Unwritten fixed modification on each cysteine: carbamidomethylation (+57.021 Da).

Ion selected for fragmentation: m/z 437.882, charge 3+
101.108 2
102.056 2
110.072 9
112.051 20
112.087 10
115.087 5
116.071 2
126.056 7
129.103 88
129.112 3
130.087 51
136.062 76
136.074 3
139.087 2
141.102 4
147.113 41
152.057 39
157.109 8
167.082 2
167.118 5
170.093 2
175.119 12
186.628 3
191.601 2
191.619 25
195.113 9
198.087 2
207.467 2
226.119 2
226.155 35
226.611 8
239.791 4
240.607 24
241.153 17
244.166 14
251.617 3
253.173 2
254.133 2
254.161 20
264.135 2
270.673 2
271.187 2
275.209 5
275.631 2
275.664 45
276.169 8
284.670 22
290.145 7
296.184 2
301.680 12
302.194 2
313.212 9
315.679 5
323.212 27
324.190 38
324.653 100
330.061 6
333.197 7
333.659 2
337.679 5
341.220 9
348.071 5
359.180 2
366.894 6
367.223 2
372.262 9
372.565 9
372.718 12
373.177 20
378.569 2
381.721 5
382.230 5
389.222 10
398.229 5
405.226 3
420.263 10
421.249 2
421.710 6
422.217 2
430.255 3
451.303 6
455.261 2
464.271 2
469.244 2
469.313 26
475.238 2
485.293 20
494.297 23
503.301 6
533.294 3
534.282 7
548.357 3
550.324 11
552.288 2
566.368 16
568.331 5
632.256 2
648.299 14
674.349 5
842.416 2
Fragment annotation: 147.113 = y1, 275.209 = y2, 372.262 = y3, 469.313 = y4, 566.368 = y5, 313.212 = b2, 157.109 = b2²⁺, 240.607 = b3²⁺, 290.145 = b4²⁺, 129.103 = y1-H2O, 130.087 = y1-NH3, 451.303 = y4-H2O, 296.184 = b2-NH3, 382.230 = b3-H3PO4, 191.619 = b3-H3PO4²⁺, 241.153 = b4-H3PO4²⁺, 648.299 = b5-H3PO4, 324.653 = b5-H3PO4²⁺, 373.177 = b6-H3PO4²⁺, 842.416 = b7-H3PO4, 421.710 = b7-H3PO4²⁺, 534.282 = b9-H3PO4²⁺, 129.112 = a1, 405.226 = precursor-H3PO4³⁺, 323.212 = int PPK, 420.263 = int PPPK, 101.108 = imm(K), 112.087 = imm(R-NH3), 422.217 = b7-H3PO4²⁺ isotope
Likeliest peptide: RRS[Phospho]VS[Phospho]PPPKK (prob. 99%)
Elemental formula: C50H92N18O19P2; Monoisotopic mass: 1310.6261 Da; Intensity explained: 47%; Precursor neutral mass: 1310.624 Da

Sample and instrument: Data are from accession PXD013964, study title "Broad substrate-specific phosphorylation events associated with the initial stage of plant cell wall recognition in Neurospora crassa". The sample was obtained from Neurospora crassa. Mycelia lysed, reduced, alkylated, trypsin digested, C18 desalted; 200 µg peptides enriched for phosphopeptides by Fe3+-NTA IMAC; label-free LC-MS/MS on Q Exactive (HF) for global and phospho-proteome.